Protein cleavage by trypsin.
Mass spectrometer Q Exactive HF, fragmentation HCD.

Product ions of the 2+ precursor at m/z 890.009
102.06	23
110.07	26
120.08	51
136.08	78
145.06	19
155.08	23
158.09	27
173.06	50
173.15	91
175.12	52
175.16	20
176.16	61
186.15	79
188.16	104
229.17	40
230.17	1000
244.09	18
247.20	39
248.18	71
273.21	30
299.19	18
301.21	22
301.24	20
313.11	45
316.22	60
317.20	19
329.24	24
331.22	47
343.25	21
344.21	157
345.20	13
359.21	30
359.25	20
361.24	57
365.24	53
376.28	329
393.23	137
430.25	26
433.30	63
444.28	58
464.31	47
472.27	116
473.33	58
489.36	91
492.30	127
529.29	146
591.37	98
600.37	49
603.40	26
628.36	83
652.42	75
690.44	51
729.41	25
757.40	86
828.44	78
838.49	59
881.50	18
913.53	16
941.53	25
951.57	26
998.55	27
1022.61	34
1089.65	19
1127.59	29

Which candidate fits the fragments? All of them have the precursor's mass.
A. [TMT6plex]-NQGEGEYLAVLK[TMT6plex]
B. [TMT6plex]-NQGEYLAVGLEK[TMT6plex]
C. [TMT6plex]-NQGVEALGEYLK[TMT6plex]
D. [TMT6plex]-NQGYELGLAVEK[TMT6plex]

It is C, [TMT6plex]-NQGVEALGEYLK[TMT6plex].

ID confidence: 99%
Peak annotations:
m/z 102.06: imm(E)
m/z 136.08: imm(Y)
m/z 230.17: tag ion
m/z 316.22: a_1
m/z 344.21: b_1
m/z 359.25: y_1-NH3
m/z 376.28: y_1
m/z 444.28: a_2
m/z 472.27: b_2
m/z 489.36: y_2
m/z 529.29: b_3
m/z 600.37: a_4
m/z 628.36: b_4
m/z 652.42: y_3
m/z 729.41: a_5
m/z 757.40: b_5
m/z 828.44: b_6
m/z 838.49: y_5
m/z 881.50: p-NH3++
m/z 913.53: a_7
m/z 941.53: b_7
m/z 951.57: y_6
m/z 998.55: b_8
m/z 1022.61: y_7
m/z 1127.59: b_9